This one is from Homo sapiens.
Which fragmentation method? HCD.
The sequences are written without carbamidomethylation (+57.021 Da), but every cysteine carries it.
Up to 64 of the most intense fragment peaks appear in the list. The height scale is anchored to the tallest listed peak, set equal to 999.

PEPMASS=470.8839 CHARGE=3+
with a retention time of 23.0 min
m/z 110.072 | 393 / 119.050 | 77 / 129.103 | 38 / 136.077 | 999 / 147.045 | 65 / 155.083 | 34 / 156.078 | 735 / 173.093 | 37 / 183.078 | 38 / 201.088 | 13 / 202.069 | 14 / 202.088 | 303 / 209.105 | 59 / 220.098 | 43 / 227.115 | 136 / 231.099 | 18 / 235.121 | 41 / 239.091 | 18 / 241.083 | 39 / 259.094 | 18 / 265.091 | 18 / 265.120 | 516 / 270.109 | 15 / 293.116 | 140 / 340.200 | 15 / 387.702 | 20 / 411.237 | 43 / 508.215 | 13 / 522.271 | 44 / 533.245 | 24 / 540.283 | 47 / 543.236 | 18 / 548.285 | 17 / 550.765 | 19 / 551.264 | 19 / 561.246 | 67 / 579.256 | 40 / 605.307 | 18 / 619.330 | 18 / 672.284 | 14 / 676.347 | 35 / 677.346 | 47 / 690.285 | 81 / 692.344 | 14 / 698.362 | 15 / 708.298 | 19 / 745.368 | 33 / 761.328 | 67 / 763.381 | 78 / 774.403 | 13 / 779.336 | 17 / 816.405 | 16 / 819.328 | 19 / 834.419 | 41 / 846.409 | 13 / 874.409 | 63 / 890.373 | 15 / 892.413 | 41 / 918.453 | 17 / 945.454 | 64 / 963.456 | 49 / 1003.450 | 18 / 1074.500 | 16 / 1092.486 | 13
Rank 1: YEEASGPHEALAH
Confidence: 99%
Molecular formula: C61H87N17O22 | Precursor error: +6.2 ppm | Share of listed intensity explained: 70% | Cleavages seen: 9 of 12 | Protein: Zinc finger and SCAN domain-containing protein 22 (ZSCAN22, P10073) | Protein positions: 57-69 | Species: Homo sapiens | Precursor neutral mass: 1409.630 Da | Order taken from the database: Y1-E2, E3-A4, S5-G6
Peak assignments: y1 (156.078), y2 (227.115), y3 (340.200), y4 (411.237), y5 (540.283), y6 (677.346), y7 (774.403), y7²⁺ (387.702), y9 (918.453), b2 (293.116), y2-H2O (209.105), y5-H2O (522.271), y11-H2O²⁺ (550.765), a2 (265.120), internal GP (155.083), internal EA-CO (173.093), internal EA-H2O (183.078), internal EA (201.088), internal EE-CO (231.099), internal PH (235.121), internal EE-H2O (241.083), internal EE (259.094), internal PHEAL (548.285), immonium H (110.072), immonium Y (136.077), y11-H2O²⁺ isotope (551.264)